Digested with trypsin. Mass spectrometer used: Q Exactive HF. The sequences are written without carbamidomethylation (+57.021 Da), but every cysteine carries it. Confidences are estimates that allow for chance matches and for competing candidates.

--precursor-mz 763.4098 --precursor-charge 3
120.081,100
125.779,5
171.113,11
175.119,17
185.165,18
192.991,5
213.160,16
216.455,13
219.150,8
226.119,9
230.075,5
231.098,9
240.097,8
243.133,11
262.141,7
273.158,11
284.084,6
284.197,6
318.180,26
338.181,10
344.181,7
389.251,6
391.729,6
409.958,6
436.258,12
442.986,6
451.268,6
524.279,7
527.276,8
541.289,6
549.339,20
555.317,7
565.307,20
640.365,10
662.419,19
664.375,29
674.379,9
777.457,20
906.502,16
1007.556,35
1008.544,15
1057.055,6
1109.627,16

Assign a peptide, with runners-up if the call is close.
  LVEQGLIEANDVTELVNLYR | 99%

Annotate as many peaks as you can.
175.119  y1 +R
338.181  y2 +Y
451.268  y3 +L
565.307  y4 +N
664.375  y5 +V
777.457  y6 +L
906.502  y7 +E
1007.556  y8 +T
213.160  b2 +LV
527.276  b5 +EQG
640.365  b6 +L
185.165  a2
284.197  internal GLI
344.181  internal TEL

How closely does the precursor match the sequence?
Theoretical m/z = 763.4093, thus error = +0.7 ppm.

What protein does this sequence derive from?
2-oxoglutarate dehydrogenase E1 component (sucA, B4ESQ9, Proteus mirabilis), residues 492 to 511.

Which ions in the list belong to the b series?
b2, b5 and b6.